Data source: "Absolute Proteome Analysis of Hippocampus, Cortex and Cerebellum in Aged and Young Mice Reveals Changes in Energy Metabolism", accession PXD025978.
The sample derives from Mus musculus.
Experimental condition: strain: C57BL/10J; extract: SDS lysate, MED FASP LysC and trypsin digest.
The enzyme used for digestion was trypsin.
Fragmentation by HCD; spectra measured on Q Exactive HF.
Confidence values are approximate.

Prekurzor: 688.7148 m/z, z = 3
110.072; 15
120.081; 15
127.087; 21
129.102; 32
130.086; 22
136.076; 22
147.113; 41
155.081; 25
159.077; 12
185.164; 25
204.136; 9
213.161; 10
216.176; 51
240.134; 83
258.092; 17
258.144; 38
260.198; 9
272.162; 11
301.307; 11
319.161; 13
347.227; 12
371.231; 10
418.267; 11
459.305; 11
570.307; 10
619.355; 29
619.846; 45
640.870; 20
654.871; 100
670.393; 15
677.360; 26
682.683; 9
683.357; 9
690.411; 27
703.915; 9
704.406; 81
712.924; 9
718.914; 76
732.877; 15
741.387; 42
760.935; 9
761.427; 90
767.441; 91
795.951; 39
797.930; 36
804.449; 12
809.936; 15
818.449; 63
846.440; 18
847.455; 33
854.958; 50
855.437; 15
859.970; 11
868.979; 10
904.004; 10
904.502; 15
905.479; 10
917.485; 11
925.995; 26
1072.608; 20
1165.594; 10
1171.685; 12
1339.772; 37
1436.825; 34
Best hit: GTVLCGPPPAVENASLVGVRK
Estimated confidence: 0.99
Precursor mass error: +1.4 ppm
Share of listed intensity explained: 38%
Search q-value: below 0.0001
Source protein: Neurocan core protein (Ncan, P55066)
Species: Mus musculus
Neutral mass: 2063.123 Da
Peak identities: 767.441 -> y_15^2+, 240.134 -> b_3-H2O, 718.914 -> y_14^2+, 147.113 -> y_1, 795.951 -> y_16^2+, 258.144 -> b_3, 1339.772 -> y_13, 1436.825 -> y_14, 847.455 -> y_17^2+, 129.102 -> y_1-H2O, 130.086 -> y_1-NH3, 1072.608 -> y_10, 258.092 -> int(CGP), 904.502 -> y_18^2+ M+1, 670.393 -> y_13^2+, 1171.685 -> y_11, 159.077 -> b_2, 459.305 -> y_4, 272.162 -> int(ASL), 904.004 -> y_18^2+, 371.231 -> b_4